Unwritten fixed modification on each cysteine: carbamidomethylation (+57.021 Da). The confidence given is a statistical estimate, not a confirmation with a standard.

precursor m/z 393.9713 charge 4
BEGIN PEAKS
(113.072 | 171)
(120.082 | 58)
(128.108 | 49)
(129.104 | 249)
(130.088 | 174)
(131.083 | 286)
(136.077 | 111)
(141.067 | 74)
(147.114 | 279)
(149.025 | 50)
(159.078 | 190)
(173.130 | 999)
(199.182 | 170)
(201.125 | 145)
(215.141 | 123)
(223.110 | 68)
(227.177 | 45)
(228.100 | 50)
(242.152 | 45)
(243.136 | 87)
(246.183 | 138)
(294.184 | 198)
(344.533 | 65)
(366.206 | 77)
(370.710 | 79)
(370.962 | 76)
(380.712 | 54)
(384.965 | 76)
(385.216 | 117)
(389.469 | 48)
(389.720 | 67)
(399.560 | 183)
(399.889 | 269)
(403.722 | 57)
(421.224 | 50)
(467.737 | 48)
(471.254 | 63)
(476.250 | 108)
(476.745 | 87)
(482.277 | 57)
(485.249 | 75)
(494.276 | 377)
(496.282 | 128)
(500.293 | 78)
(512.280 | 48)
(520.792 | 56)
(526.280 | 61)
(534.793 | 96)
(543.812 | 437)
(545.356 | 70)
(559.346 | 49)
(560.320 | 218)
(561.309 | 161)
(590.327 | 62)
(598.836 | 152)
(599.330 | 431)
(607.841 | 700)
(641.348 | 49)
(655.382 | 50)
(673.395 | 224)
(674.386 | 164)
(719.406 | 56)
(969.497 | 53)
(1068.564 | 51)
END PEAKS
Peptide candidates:
  GTSIQSLRPHSYVK [0.99]
PTMs: none; Chemical formula: C69H113N21O21; Error: +9.0 ppm; Backbone bonds with an ion: 7 of 13; Protein's organism: Homo sapiens; Precursor neutral mass: 1571.856 Da; Order not shown by the fragments: G1-T2, S3-I4, L7-H10, S11-Y12
Fragment matches:
BEGIN PEAKS
(113.072 | 171) ?
(120.082 | 58) ?
(128.108 | 49) ?
(129.104 | 249) y1-H2O
(130.088 | 174) y1-NH3
(131.083 | 286) a2
(136.077 | 111) Imm-Y
(141.067 | 74) b2-H2O
(147.114 | 279) y1
(149.025 | 50) ?
(159.078 | 190) b2
(173.130 | 999) ?
(199.182 | 170) ?
(201.125 | 145) ?
(215.141 | 123) ?
(223.110 | 68) ?
(227.177 | 45) ?
(228.100 | 50) b3-H2O
(242.152 | 45) ?
(243.136 | 87) ?
(246.183 | 138) y2
(294.184 | 198) ?
(344.533 | 65) ?
(366.206 | 77) ?
(370.710 | 79) ?
(370.962 | 76) ?
(380.712 | 54) ?
(384.965 | 76) ?
(385.216 | 117) ?
(389.469 | 48) precursor-H2O 4+
(389.720 | 67) precursor-H2O 4+ M+1
(399.560 | 183) ?
(399.889 | 269) ?
(403.722 | 57) ?
(421.224 | 50) ?
(467.737 | 48) ?
(471.254 | 63) ?
(476.250 | 108) ?
(476.745 | 87) ?
(482.277 | 57) ?
(485.249 | 75) ?
(494.276 | 377) ?
(496.282 | 128) y4
(500.293 | 78) y8 2+
(512.280 | 48) ?
(520.792 | 56) ?
(526.280 | 61) ?
(534.793 | 96) ?
(543.812 | 437) y9 2+
(545.356 | 70) ?
(559.346 | 49) ?
(560.320 | 218) ?
(561.309 | 161) ?
(590.327 | 62) ?
(598.836 | 152) y10-H2O 2+
(599.330 | 431) y10-NH3 2+
(607.841 | 700) y10 2+
(641.348 | 49) ?
(655.382 | 50) y11-H2O 2+
(673.395 | 224) ?
(674.386 | 164) ?
(719.406 | 56) ?
(969.497 | 53) ?
(1068.564 | 51) ?
END PEAKS

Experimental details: The sample material stems from Homo sapiens. Fragmentation = HCD.